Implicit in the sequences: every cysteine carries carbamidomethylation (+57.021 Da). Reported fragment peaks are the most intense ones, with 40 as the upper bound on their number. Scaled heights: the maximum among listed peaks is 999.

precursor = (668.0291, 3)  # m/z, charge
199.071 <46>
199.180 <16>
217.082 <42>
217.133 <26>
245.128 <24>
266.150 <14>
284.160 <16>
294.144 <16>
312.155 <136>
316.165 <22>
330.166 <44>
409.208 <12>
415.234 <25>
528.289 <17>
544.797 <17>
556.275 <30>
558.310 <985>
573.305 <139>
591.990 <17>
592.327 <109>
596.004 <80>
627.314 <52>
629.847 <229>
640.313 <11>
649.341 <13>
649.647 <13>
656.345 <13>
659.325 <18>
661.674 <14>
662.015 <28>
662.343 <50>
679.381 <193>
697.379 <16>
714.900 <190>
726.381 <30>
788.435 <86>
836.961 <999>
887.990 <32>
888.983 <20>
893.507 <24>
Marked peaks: 199.071 b2-H2O | 217.082 b2 | 217.133 internal PF-CO | 245.128 internal PF | 312.155 b3-H2O | 316.165 internal PFA | 330.166 b3 | 409.208 b4-H2O | 415.234 internal PFAV | 544.797 y10++ | 556.275 b5-H2O | 558.310 y16+++ | 573.305 y11++ | 596.004 y17+++ | 627.314 b6-H2O | 629.847 y12++ | 679.381 y13++ | 714.900 y14++ | 726.381 b7-H2O | 788.435 y15++ | 836.961 y16++ | 893.507 y17++
Match: ESIPFAVIGSNTVVEARGR
Probability: 90%
Chemical formula: C87H144N26O28
Share of listed intensity explained: 89%
Backbone bonds with an ion: 8 of 18
Observed mass: 2001.065 Da
Residues whose order the peaks leave open: E1-S2, S10-R19

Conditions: Experimental condition: run type: standard. MS2 fragmentation method: HCD. No biological sample was used; the peptides were synthesised.